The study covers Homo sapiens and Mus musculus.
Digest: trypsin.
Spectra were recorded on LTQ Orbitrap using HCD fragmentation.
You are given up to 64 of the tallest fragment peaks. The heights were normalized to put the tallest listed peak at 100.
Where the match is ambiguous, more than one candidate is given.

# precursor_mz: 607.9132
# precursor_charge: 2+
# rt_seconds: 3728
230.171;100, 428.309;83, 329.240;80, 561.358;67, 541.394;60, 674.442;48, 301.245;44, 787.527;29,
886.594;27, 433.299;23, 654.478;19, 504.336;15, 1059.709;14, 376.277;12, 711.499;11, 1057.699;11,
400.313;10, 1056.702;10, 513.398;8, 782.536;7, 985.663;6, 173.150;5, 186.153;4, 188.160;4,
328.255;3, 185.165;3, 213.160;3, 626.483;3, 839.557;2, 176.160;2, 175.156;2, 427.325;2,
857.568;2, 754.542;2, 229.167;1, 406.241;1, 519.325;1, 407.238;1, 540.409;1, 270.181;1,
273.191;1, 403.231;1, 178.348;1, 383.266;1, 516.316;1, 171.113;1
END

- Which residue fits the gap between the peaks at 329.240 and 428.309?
  The gap amounts to 99.069; the matching residue is valine (V) at residue mass 99.068.

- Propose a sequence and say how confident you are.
  [+229.1629]-VVIIGAGK[+229.1629] [0.99]

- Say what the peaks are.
  int(IG) (171.113) | int(VI-CO) (185.165) | int(VI) (213.160) | cleaved tag (230.171) | a1 (301.245) | b1 (329.240) | y1 (376.277) | int(VIIG) (383.266) | a2 (400.313) | b2 (428.309) | y2 (433.299) | y3 (504.336) | a3 (513.398) | b3 (541.394) | y4 (561.358) | a4 (626.483) | b4 (654.478) | y5 (674.442) | b5 (711.499) | a6 (754.542) | b6 (782.536) | y6 (787.527) | b7 (839.557) | y7 (886.594)

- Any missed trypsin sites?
  No missed cleavages.

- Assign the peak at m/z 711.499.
  At m/z 711.499 the ion is b5, which denotes the first 5 residues (VVIIG), charge 1+.

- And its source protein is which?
  Neutral alpha-glucosidase AB (GANAB, Q14697, Homo sapiens), residues 892 to 899.